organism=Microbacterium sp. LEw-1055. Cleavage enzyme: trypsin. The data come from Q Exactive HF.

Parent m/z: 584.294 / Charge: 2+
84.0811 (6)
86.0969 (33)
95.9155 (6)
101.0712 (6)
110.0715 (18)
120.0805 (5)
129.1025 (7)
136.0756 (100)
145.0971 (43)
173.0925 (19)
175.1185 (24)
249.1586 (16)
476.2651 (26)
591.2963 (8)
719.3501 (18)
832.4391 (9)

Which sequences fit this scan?
TAYLQDGMLR [0.99]

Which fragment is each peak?
- 86.0969: immonium L/I
- 101.0712: immonium Q
- 136.0756: immonium Y
- 145.0971: a2
- 173.0925: b2
- 175.1185: y1
- 476.2651: y4
- 591.2963: y5
- 719.3501: y6
- 832.4391: y7

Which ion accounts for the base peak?
Peak m/z 136.0756 -> immonium Y: the immonium ion of tyrosine.

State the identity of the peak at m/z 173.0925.
The peak at m/z 173.0925 is assigned to b2, which represents the first 2 residues (TA), charge 1+.

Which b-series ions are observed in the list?
b2.